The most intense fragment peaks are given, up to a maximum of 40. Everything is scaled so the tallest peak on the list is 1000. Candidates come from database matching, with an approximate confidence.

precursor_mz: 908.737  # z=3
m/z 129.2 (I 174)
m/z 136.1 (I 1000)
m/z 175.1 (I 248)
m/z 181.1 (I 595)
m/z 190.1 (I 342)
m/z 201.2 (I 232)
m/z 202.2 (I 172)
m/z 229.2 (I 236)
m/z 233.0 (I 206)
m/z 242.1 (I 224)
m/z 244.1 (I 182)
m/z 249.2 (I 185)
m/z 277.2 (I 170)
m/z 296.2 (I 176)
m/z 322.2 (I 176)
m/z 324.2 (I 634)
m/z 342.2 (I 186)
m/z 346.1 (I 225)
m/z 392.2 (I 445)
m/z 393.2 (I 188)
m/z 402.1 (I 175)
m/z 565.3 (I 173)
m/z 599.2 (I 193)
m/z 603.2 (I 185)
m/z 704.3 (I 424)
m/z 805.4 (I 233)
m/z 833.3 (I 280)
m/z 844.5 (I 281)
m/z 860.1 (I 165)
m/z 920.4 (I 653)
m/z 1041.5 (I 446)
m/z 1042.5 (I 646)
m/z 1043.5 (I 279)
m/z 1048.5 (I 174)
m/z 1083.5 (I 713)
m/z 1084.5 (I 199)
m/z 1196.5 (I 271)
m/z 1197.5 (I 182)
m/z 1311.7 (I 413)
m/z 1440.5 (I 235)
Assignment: YC[Carbamidomethyl]LQYSNNLQEDIYSETSGHFR, 99%
PTMs: carbamidomethylation on C2
Elemental formula: C118H170N32O41S
Monoisotopic mass: 2723.1922 Da
Backbone bonds with an ion: 12 of 21
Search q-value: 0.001
Neutral mass: 2723.189 Da
Residues the ladder does not order: Y1-C2, L3-Q4, Y5-Q10, S18-H20
Identified fragments: 136.1: immonium Y | 1083.5: y9 | 920.4: y8 | 324.2: b2 | 704.3: y6 | 1311.7: y11 | 833.3: y7 | 1196.5: y10 | 175.1: y1 | 1440.5: y12 | 1084.5: y9 isotope | 599.2: y15 3+ or y10 2+ | 603.2: y5 | 1197.5: y10 isotope | 322.2: y2 | 565.3: b4

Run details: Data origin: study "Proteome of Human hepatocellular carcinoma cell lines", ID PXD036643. Organism of origin: Homo sapiens. Proteomic profiling of nine commonly used hepatocellular carcinoma cell lines, with each cell line's digest fractionated by high-pH reversed-phase chromatography into six fractions and analysed by data-dependent LC-MS/MS. The aim is a proteome overview of the cell lines and a spectral library for DIA quantification. The runs here are the six fractions of one replicate of the HCCLM3 cell line. Sample conditions: run type: fraction series; strain: HCCLM3; material: cultured cells; health: hepatocellular carcinoma; medium: DMEM with 10% fetal bovine serum; extract: whole-cell lysate tryptic peptides, high-pH reversed-phase fractionated; fraction: 4. The proteins had been digested by trypsin. Recorded with HCD fragmentation (instrument: Q Exactive HF). Fragment m/z values are accurate only to about 0.5.